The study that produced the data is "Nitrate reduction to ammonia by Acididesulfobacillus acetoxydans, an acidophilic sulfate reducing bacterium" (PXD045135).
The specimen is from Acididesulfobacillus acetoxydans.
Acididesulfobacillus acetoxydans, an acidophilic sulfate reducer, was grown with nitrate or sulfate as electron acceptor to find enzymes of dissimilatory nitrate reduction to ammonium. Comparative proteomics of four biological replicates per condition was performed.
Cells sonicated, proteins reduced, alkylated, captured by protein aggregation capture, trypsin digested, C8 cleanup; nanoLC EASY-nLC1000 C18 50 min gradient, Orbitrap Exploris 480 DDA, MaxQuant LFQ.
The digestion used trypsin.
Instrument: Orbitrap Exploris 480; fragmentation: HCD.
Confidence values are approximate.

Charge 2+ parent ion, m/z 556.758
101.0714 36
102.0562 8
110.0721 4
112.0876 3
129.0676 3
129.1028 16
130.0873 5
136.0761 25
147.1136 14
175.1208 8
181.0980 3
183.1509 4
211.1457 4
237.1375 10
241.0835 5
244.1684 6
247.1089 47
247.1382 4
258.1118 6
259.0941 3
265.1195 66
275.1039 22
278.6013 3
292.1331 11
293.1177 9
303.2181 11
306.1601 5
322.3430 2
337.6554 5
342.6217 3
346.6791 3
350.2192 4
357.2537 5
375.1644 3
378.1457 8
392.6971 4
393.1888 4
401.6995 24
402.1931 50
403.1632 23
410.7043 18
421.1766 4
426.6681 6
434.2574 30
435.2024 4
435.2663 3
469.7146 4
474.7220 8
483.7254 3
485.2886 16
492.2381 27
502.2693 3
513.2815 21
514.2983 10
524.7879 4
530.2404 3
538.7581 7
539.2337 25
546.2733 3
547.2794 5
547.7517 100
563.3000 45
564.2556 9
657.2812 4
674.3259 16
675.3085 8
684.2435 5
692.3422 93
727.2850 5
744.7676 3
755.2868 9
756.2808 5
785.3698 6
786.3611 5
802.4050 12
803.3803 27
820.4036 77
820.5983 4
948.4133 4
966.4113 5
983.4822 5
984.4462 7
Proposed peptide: EYQEEMRK - almost certain, 99%
Formula: C46H73N13O17S | Calculated monoisotopic mass: 1111.4968 Da | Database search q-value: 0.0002 | Species: Acididesulfobacillus acetoxydans | Stretches of unproven order: none
Ion assignments: imm. Q (101.0714) | a_1 (102.0562) | imm. R-NH3 (112.0876) | y_1-H2O (129.1028) | y_1-NH3 (130.0873) | imm. Y (136.0761) | y_1 (147.1136) | internal-EE-H2O (241.0835) | internal-QE (258.1118) | internal-EE (259.0941) | a_2 (265.1195) | b_2-H2O (275.1039) | internal-YQ (292.1331) | b_2 (293.1177) | y_2 (303.2181) | y_5++ (346.6791) | y_6-H2O++ (401.6995) | y_6-NH3++ (402.1931) | b_3-H2O (403.1632) | y_6++ (410.7043) | b_3 (421.1766) | y_3 (434.2574) | y_7-NH3++ (483.7254) | y_7++ (492.2381) | y_4-NH3 (546.2733) | precursor-H2O++ (547.7517) | y_4 (563.3000) | y_5-H2O (674.3259) | y_5-NH3 (675.3085) | y_5 (692.3422) | y_6-H2O (802.4050) | y_6-NH3 (803.3803) | y_6 (820.4036) | b_7-H2O (948.4133) | b_7 (966.4113) | y_7 (983.4822)